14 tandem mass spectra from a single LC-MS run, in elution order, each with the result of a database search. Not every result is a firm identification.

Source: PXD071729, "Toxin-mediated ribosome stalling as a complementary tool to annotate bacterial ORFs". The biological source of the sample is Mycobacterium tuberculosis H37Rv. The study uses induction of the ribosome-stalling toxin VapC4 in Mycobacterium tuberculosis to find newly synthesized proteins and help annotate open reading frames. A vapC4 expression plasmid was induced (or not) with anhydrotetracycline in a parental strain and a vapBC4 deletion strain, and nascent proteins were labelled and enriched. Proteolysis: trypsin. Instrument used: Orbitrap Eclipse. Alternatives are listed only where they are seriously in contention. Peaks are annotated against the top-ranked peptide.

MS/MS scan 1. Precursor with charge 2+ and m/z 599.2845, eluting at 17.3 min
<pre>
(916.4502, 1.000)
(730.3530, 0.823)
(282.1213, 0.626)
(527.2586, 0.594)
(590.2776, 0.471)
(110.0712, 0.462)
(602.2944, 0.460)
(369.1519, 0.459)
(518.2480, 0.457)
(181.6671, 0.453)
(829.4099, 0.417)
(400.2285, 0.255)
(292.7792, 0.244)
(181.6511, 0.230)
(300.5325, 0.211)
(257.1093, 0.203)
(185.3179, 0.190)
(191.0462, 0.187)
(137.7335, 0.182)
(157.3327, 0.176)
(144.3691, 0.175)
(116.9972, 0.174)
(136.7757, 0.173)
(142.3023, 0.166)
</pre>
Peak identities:
400.2285 y3
602.2944 y5
730.3530 y6
829.4099 y7
916.4502 y8
527.2586 y9(2+)
282.1213 b3
369.1519 b4
518.2480 y9-H2O(2+)
590.2776 precursor-H2O(2+)
110.0712 imm(H)
Leading candidate: SGHSVQSDQPR (99%)

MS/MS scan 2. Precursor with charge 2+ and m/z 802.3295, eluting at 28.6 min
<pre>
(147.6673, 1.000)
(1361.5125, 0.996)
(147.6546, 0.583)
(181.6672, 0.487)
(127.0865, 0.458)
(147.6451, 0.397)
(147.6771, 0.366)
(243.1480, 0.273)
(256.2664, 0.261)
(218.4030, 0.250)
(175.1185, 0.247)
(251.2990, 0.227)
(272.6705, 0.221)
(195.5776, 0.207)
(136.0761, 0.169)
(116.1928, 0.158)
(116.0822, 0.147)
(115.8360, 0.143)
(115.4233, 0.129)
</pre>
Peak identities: none made
Leading candidate: none found

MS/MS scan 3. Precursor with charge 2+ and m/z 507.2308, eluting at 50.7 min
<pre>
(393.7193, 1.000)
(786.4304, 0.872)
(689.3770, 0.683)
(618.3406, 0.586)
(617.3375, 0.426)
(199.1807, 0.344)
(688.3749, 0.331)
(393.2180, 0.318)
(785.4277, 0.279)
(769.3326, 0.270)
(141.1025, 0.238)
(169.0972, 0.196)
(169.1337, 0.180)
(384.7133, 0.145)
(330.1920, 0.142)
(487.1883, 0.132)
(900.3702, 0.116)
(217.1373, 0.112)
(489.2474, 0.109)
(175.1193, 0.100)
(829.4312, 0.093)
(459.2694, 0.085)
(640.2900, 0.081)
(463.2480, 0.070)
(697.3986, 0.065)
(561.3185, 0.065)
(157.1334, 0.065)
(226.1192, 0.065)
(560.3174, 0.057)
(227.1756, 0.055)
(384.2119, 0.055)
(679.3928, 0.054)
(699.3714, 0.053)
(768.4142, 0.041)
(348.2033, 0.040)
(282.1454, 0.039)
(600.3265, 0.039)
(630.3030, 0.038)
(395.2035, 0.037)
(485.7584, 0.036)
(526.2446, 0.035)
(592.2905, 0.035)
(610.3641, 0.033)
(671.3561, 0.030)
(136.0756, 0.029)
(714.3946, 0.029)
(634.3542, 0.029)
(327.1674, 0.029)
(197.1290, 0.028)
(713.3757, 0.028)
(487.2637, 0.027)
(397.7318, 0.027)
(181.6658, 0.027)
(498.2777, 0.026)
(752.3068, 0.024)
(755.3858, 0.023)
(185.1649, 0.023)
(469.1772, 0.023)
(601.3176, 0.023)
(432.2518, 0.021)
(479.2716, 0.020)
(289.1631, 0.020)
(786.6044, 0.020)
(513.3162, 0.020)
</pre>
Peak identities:
175.1193 y1
395.2035 y3
526.2446 y4
640.2900 y5
769.3326 y6
900.3702 y7
752.3068 y6-NH3
217.1373 a2
136.0756 imm(Y)
Leading candidate: LMENMGYR (90%)
Likely co-fragmented peptide: LIPAGTGINR [z=2] - b2 227.1756, y2 289.1631, y4 459.2694, y5 560.3174, y6 617.3375, y7 688.3749, y8 785.4277

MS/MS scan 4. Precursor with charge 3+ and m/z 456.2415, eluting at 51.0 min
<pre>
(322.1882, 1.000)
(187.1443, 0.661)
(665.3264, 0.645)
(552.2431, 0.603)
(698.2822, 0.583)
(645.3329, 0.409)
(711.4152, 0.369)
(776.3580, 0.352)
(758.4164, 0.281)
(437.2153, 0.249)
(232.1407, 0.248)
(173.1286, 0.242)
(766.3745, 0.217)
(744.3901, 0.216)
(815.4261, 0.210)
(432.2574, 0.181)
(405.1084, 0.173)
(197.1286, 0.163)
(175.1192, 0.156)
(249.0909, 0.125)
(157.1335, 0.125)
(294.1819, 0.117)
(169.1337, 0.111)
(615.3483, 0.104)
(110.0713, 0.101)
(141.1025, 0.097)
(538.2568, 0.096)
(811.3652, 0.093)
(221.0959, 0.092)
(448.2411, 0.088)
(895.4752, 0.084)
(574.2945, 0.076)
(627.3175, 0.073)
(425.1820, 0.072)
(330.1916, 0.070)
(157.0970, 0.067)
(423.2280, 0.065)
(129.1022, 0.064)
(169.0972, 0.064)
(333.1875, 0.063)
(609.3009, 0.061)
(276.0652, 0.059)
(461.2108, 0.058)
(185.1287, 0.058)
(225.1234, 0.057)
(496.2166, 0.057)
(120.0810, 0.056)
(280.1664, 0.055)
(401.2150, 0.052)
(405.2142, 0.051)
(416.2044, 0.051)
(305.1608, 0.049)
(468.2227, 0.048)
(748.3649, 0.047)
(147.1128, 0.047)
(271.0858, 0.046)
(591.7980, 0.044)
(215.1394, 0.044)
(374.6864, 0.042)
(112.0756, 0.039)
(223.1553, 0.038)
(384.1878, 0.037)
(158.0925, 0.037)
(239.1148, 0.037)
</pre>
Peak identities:
175.1192 y1
232.1407 y2
461.2108 y4
574.2945 y5
645.3329 y6
758.4164 y7
895.4752 y8
448.2411 y8(2+)
591.7980 y11(2+)
627.3175 y12(2+)
185.1287 b2
609.3009 b6
158.0925 y1-NH3
157.1335 a2
110.0713 imm(H)
Leading candidate: LADATHIAINDGR (99%)

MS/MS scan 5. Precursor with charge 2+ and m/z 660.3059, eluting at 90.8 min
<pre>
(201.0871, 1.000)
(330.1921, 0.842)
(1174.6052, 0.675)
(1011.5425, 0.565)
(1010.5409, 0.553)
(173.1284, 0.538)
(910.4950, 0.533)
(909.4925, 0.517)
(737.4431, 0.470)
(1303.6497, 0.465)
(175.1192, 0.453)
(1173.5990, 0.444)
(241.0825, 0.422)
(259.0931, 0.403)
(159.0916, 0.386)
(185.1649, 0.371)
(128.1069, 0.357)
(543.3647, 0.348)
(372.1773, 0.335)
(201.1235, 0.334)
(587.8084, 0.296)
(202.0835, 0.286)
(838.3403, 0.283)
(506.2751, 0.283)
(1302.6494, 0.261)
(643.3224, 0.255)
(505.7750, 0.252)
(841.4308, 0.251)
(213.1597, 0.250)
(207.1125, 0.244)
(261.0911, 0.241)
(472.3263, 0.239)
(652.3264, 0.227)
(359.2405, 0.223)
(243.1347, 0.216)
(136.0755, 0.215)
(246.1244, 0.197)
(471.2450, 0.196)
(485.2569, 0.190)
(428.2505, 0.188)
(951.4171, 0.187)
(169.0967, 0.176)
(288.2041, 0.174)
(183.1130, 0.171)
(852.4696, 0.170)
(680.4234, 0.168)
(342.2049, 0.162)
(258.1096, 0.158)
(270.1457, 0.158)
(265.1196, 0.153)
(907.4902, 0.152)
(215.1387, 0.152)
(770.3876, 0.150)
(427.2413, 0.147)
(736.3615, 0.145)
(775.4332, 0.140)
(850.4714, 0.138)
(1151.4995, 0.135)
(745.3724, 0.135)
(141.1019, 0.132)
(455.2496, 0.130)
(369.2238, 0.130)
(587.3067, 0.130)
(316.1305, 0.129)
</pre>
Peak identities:
213.1597 b2
342.2049 b3
471.2450 b4
770.3876 b7
841.4308 b8
201.0871 y2-H2O
185.1649 a2
Leading candidate: VLEELGEAMEEA (90%)
Likely co-fragmented peptide: VTSNSWEYTGDGHALALR [z=3] - y1 175.1192, b2 201.1235, y2 288.2041, y3 359.2405, y4 472.3263, y5 543.3647, y6 680.4234, y7 737.4431, y8 852.4696, y9 909.4925, y10 1010.5409, y11 1173.5990, y12 1302.6494

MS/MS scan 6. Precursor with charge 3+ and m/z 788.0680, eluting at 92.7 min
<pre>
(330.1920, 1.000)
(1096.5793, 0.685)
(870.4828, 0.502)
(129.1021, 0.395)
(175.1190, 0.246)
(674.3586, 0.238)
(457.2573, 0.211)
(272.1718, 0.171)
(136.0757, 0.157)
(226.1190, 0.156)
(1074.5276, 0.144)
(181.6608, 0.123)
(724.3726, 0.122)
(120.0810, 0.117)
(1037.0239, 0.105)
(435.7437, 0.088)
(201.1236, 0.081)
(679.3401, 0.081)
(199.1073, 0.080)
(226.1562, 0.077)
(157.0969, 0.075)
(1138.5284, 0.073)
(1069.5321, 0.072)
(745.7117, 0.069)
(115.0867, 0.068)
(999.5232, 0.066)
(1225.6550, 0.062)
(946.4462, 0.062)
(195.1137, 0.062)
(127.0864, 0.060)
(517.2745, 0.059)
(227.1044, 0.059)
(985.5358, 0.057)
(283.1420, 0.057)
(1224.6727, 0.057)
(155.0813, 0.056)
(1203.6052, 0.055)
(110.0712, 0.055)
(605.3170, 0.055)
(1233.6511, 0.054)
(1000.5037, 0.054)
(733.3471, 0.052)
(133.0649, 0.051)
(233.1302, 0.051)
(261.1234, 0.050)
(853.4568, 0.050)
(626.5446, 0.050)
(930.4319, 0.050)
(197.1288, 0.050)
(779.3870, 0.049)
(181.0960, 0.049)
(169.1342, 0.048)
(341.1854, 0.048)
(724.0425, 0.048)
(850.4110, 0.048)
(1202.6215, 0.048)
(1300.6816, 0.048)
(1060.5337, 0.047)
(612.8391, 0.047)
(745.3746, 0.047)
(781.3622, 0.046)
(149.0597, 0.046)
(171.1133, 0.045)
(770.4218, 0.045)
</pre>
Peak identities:
175.1190 y1
674.3586 y7
870.4828 y9
435.7437 y9(2+)
999.5232 y10
1096.5793 y11
1224.6727 y12
612.8391 y12(2+)
745.3746 y21(3+)
226.1562 b2
1138.5284 b10
853.4568 y9-NH3
1074.5276 b10-CH4SO
1202.6215 b11-CH4SO
120.0810 imm(F)
136.0757 imm(Y)
745.7117 y21(3+) isotope
Leading candidate: KPPYFEGM(+15.99)TAKPEPVGNISGAR (90%)

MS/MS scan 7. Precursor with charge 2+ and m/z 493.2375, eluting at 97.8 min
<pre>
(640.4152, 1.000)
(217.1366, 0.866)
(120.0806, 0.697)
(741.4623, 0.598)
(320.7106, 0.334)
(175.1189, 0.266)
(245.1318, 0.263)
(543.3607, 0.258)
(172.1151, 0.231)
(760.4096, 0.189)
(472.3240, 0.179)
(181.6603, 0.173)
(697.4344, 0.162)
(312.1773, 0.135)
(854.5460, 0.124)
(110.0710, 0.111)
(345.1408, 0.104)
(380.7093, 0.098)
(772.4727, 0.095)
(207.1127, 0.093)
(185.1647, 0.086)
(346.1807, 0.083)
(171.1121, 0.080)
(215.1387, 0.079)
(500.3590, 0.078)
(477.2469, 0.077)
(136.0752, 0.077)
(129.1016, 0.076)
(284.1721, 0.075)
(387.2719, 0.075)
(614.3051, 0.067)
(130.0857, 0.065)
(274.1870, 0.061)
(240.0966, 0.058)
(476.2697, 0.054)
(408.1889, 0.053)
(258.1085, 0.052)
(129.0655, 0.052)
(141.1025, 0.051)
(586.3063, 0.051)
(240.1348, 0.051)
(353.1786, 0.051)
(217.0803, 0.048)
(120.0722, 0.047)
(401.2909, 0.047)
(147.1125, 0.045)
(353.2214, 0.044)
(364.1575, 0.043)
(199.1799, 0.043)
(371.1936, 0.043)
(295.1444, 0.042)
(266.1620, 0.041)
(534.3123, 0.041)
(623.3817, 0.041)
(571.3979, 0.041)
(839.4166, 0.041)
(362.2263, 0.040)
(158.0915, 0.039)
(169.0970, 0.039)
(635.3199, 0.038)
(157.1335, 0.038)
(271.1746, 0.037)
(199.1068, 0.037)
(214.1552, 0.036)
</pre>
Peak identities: none made
Leading candidate: unknown
Several fragments fit a peptide of similar m/z: MITPAALLR [z=2] - y1 175.1189, b2 245.1318, b3 346.1807, y4 472.3240, y5 543.3607, y6 640.4152, y7 741.4623, y8 854.5460

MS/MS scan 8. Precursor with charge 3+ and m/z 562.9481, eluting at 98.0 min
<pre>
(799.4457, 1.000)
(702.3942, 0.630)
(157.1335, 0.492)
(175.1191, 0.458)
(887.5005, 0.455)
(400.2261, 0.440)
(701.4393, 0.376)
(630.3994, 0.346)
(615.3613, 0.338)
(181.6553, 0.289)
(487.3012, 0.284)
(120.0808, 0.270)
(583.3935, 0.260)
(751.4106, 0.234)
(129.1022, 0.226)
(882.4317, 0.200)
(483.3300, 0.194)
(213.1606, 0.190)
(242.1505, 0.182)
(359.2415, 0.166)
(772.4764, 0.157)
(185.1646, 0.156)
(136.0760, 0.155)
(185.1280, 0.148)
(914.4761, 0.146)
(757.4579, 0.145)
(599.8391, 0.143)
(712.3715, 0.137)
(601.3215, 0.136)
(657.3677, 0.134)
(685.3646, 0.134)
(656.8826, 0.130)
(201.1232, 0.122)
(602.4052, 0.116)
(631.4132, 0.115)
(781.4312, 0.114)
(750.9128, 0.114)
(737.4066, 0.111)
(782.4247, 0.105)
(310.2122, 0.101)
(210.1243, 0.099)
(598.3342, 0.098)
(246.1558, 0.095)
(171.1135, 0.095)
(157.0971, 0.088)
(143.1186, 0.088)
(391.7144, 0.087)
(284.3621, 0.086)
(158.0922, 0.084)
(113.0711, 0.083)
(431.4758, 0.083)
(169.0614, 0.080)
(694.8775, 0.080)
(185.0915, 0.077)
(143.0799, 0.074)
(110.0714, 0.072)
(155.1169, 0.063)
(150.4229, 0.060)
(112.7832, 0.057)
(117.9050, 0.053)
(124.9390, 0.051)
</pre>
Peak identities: none made
Leading candidate: unidentified

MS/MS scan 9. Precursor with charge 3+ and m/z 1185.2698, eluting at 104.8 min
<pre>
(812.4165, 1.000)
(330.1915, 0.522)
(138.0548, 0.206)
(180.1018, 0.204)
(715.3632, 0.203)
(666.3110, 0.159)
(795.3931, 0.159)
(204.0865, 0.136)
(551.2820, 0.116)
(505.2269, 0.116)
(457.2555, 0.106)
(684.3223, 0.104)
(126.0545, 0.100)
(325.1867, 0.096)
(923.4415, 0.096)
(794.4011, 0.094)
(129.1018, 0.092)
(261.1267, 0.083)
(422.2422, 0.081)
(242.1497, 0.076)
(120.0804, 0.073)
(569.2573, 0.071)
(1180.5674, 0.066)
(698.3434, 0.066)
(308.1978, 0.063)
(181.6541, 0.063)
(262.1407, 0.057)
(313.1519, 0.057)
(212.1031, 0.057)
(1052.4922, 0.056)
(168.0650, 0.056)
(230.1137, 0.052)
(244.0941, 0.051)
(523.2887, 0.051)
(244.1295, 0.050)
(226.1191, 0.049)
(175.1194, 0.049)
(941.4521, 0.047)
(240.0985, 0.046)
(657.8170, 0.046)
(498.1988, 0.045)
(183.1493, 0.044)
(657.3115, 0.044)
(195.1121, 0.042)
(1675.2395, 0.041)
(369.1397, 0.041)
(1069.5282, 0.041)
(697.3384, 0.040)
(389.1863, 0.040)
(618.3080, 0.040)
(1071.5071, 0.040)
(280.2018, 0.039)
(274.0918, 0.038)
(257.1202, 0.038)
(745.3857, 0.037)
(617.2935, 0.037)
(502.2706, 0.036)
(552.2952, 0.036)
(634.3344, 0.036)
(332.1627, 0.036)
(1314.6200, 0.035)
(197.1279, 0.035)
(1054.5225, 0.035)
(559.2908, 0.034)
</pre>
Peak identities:
262.1407 y2
505.2269 y4
618.3080 y5
715.3632 y6
812.4165 y7
941.4521 y8
1069.5282 y9
261.1267 b2
332.1627 b3
389.1863 b4
502.2706 b5
617.2935 b6
745.3857 b7
657.3115 b13(2+)
129.1018 y1-H2O
244.1295 y2-H2O
698.3434 y6-NH3
794.4011 y7-H2O
795.3931 y7-NH3
923.4415 y8-H2O
1052.4922 y9-NH3
1180.5674 y10-NH3
197.1279 b2-CH4SO
325.1867 b4-CH4SO
195.1121 int PP
212.1031 int PN
230.1137 int ATG
242.1497 int LQ
244.0941 int NE
308.1978 int PPL
422.2422 int PPLN
551.2820 int PPLNE
569.2573 int PLNED
666.3110 int PPLNED
120.0804 imm(F)
657.8170 b13(2+) isotope
Leading candidate: IM(+15.99)AGLDKPNNGDAFLATGATVGILQQEPPLNEDK (90%)

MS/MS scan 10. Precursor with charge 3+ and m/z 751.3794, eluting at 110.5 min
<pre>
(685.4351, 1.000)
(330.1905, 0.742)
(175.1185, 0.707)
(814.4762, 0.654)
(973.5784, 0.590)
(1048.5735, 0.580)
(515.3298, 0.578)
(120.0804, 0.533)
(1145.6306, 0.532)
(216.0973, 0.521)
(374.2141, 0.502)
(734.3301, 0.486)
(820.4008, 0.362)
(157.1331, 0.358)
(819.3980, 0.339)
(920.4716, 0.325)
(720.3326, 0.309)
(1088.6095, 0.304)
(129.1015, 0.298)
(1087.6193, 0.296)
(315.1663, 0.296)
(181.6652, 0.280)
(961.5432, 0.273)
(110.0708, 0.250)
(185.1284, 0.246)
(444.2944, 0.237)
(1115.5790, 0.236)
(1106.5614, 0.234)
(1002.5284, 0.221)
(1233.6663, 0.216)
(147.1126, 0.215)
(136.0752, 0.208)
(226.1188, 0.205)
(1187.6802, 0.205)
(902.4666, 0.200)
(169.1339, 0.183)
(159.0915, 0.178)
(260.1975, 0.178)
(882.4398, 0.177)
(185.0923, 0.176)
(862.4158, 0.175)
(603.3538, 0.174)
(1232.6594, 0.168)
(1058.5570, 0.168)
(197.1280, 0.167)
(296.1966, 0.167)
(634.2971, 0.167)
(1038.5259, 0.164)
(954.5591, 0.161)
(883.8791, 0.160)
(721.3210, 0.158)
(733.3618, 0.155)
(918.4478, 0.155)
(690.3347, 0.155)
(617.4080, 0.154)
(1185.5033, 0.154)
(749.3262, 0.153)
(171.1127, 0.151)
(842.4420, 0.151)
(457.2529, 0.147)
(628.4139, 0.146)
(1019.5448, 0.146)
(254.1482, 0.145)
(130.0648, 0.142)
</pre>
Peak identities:
147.1126 y1
260.1975 y2
617.4080 y5
954.5591 y8
185.1284 b2
1185.5033 b11
883.8791 b16(2+)
129.1015 y1-H2O
254.1482 b3-H2O
157.1331 a2
110.0708 imm(H)
159.0915 imm(W)
Leading candidate: IASAM(+15.99)AHDEGWLAEHMLILK (90%)
Likely co-fragmented peptide: KFDVIESTVSPSFEGIAAVVR [z=3] - y1 175.1185, y4 444.2944, y5 515.3298, b5 603.3538, y6 628.4139, y7 685.4351, y8 814.4762, b8 920.4716, y9 961.5432, b9 1019.5448, y11 1145.6306, y12 1232.6594

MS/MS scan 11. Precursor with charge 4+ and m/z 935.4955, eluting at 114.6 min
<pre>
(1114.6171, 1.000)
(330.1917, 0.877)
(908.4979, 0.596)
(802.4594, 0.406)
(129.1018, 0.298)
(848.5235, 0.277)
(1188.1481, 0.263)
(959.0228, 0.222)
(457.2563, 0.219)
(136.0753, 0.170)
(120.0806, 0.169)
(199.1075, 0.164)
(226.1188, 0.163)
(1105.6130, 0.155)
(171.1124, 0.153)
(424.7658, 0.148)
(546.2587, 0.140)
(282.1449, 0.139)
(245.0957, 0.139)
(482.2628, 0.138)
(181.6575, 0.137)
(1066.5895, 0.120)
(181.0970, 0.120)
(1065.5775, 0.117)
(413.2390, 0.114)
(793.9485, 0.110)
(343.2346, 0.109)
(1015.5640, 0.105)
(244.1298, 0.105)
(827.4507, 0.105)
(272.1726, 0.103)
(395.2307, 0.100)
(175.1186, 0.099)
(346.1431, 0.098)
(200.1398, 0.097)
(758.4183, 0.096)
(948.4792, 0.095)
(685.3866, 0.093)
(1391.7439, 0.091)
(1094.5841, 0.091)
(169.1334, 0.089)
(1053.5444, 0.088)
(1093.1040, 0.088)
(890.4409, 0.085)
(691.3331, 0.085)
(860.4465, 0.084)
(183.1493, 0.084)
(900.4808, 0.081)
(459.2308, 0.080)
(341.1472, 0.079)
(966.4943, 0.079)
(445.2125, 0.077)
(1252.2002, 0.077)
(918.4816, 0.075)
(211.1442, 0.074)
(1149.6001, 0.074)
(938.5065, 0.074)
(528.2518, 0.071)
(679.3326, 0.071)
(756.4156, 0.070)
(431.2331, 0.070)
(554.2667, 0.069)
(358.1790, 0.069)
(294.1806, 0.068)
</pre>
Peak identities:
175.1186 y1
272.1726 y2
848.5235 y7
424.7658 y7(2+)
802.4594 y15(2+)
908.4979 y17(2+)
959.0228 y18(2+)
1015.5640 y19(2+)
1114.6171 y21(2+)
1188.1481 y22(2+)
1252.2002 y23(2+)
199.1075 b2
346.1431 b3
459.2308 b4
546.2587 b5
793.9485 y15-NH3(2+)
1105.6130 y21-H2O(2+)
181.0970 b2-H2O
282.1449 b3-CH4SO
395.2307 b4-CH4SO
482.2628 b5-CH4SO
528.2518 b5-H2O
171.1124 a2
431.2331 a4
244.1298 int DK
245.0957 int PM(+15.99)
341.1472 int PDQ
358.1790 int PM(+15.99)I
413.2390 int PTTI
445.2125 int PM(+15.99)IS
554.2667 int YDKF
691.3331 int PTTIYD
120.0806 imm(F)
136.0753 imm(Y)
Leading candidate: TPM(+15.99)ISPTTIYDKFPTLTPDQAAGVITDAIVHRPR (90%)

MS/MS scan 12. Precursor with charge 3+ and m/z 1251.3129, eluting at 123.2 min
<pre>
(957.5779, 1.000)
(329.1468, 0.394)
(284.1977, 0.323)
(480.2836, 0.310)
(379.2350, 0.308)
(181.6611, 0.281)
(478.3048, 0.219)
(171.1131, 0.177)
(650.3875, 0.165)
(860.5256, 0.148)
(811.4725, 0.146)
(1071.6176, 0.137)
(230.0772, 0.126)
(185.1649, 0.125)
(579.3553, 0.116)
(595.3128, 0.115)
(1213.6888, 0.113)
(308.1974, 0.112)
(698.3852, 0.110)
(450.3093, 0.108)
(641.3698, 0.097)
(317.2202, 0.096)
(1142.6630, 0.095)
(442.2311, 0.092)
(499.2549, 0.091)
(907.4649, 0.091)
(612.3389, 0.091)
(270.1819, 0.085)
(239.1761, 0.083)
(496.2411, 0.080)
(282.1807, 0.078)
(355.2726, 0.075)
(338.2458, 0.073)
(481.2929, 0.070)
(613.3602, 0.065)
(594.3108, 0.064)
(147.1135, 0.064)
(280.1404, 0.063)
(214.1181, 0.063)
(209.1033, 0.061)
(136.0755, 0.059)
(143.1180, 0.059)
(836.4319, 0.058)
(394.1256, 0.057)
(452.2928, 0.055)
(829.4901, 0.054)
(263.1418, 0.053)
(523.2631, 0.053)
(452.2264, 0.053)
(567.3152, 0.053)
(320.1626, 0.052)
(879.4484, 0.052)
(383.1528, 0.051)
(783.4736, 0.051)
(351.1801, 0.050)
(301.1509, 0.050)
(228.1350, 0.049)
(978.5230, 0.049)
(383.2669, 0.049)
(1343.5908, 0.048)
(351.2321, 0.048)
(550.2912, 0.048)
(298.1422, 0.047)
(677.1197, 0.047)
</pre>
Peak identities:
147.1135 y1
317.2202 y3
480.2836 y4
579.3553 y5
650.3875 y6
860.5256 y8
957.5779 y9
1071.6176 y10
1142.6630 y11
1213.6888 y12
171.1131 b2
284.1977 b3
383.2669 b4
612.3389 b6
595.3128 b6-NH3
143.1180 a2
355.2726 a4
209.1033 int AH
214.1181 int VN
230.0772 int ND
263.1418 int VY
270.1819 int GLV
280.1404 int AAH
282.1807 int PLA
308.1974 int PPL
320.1626 int VYG
329.1468 int VND
351.1801 int AAAH
379.2350 int PPLA
394.1256 int YDD
442.2311 int LVND
478.3048 int PPLAV
641.3698 int PPLAVY
136.0755 imm(Y)
Leading candidate: IGLVNDVYDDADQTLAAAHATAAEIAANPPLAVYGIK (90%)

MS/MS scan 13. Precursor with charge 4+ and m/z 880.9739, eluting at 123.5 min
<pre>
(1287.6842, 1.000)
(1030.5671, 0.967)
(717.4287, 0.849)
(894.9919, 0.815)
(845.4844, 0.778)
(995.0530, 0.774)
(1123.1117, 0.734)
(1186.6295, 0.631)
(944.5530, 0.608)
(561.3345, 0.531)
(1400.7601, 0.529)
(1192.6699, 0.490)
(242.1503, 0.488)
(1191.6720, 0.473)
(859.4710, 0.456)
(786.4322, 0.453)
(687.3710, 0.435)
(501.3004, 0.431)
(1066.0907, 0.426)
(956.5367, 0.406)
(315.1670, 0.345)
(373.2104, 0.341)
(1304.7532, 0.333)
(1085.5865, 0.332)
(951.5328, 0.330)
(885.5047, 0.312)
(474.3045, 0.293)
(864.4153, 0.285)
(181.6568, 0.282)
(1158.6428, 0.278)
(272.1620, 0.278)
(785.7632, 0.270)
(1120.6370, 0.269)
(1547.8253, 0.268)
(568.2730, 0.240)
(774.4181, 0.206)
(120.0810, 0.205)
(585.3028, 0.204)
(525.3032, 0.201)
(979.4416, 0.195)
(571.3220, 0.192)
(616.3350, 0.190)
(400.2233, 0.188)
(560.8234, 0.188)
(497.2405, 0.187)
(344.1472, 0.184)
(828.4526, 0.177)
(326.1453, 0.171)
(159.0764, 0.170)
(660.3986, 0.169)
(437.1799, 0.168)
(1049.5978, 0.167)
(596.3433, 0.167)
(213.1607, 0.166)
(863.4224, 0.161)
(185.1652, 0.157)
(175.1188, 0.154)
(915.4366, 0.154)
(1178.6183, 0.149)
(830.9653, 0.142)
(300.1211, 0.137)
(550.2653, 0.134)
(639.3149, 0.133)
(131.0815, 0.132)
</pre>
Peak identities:
175.1188 y1
474.3045 y4
561.3345 y5
660.3986 y6
717.4287 y7
845.4844 y8
944.5530 y9
1158.6428 y11
213.1607 b2
1049.5978 b10
525.3032 b10(2+)
1120.6370 b11
560.8234 b11(2+)
1191.6720 b12
596.3433 b12(2+)
1304.7532 b13
272.1620 y5-H2O(2+)
828.4526 y8-NH3
571.3220 y11-NH3(2+)
185.1652 a2
344.1472 int LDD
373.2104 int VSSV
1192.6699 b12 isotope
Leading candidate: IVVVTHLATDAALSETVDALDDLDVVQGVSSVIR (90%)

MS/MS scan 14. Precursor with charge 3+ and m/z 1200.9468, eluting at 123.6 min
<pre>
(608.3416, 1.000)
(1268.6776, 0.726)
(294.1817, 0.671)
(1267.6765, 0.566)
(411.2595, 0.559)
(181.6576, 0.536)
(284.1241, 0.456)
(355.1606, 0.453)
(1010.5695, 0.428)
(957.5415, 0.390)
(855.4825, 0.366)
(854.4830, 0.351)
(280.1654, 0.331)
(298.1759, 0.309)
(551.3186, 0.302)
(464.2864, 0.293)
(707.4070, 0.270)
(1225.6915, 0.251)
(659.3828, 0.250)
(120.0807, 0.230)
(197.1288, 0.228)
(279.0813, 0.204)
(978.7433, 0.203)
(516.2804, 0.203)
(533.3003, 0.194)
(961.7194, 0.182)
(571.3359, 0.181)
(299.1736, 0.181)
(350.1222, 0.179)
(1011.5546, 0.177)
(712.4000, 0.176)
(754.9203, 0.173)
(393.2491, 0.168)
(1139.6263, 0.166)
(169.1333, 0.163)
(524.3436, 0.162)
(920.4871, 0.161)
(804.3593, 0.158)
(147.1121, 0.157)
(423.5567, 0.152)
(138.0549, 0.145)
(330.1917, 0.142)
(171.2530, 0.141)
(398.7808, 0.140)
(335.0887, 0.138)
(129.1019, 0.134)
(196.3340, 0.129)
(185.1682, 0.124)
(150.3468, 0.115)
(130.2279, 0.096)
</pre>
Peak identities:
147.1121 y1
294.1817 y2
464.2864 y4
551.3186 y5
608.3416 y6
707.4070 y7
854.4830 y8
1010.5695 y10
1139.6263 y11
1267.6765 y13
754.9203 y15(2+)
411.2595 b4
524.3436 b5
957.5415 b10
129.1019 y1-H2O
533.3003 y5-H2O
393.2491 b4-H2O
169.1333 int PV-CO
197.1288 int PV
279.0813 int MM(+15.99)
280.1654 int PVT-H2O
284.1241 int PAD
298.1759 int PVT
299.1736 int QLG
350.1222 int AMM(+15.99)
355.1606 int PADA
120.0807 imm(F)
855.4825 y8 isotope
1268.6776 y13 isotope
Leading candidate: LPVTLFTAGGIATPADAAMM(+15.99)M(+15.99)QLGAEGVFVGSGIFK (35%) / LPVTLFTAGGIATPADAAM(+15.99)MM(+15.99)QLGAEGVFVGSGIFK (30%) / LPVTLFTAGGIATPADAAM(+15.99)M(+15.99)MQLGAEGVFVGSGIFK (25%)